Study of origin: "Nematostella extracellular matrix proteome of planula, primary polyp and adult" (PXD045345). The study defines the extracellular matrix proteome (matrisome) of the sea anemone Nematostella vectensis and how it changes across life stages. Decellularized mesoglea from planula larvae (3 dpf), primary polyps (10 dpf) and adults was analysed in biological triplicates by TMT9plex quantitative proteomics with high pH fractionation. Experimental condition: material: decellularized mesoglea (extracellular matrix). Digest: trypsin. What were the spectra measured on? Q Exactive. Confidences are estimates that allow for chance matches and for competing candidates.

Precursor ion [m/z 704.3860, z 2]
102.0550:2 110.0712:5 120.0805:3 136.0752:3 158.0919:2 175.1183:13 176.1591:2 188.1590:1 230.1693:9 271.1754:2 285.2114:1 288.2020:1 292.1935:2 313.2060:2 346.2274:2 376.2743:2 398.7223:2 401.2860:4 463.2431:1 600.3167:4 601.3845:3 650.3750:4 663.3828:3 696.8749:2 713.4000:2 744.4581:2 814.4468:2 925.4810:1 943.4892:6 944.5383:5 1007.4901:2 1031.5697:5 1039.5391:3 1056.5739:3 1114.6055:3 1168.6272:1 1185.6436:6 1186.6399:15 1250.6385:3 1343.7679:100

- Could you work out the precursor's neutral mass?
  The m/z less the proton mass (1.00728), all multiplied by 2, is 1406.757 Da.

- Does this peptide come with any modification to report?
  Yes, it has a TMT 6/10/11-plex tag on the N-terminus and oxidation on M1.

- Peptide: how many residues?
  Peptide length = 10 residues.

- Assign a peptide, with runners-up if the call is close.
  [+229.1629]-M[+15.9949]SAEITEIIR (very likely)

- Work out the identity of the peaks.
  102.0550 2 imm E
110.0712 5 ?
120.0805 3 ?
136.0752 3 ?
158.0919 2 y1-NH3
175.1183 13 y1
176.1591 2 ?
188.1590 1 ?
230.1693 9 intact tag
271.1754 2 y2-NH3
285.2114 1 ?
288.2020 1 y2
292.1935 2 ?
313.2060 2 ?
346.2274 2 ?
376.2743 2 ?
398.7223 2 ?
401.2860 4 y3
463.2431 1 ?
600.3167 4 b4-CH4SO
601.3845 3 ?
650.3750 4 ?
663.3828 3 ?
696.8749 2 ?
713.4000 2 b5-CH4SO
744.4581 2 y6
814.4468 2 b6-CH4SO
925.4810 1 ?
943.4892 6 b7-CH4SO
944.5383 5 y8
1007.4901 2 b7
1031.5697 5 y9
1039.5391 3 ?
1056.5739 3 b8-CH4SO
1114.6055 3 ?
1168.6272 1 ?
1185.6436 6 ?
1186.6399 15 ?
1250.6385 3 ?
1343.7679 100 ?

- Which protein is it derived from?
  Vinculin (NEMVEDRAFT_v1g245872, A7SKI3), residues 234 to 243.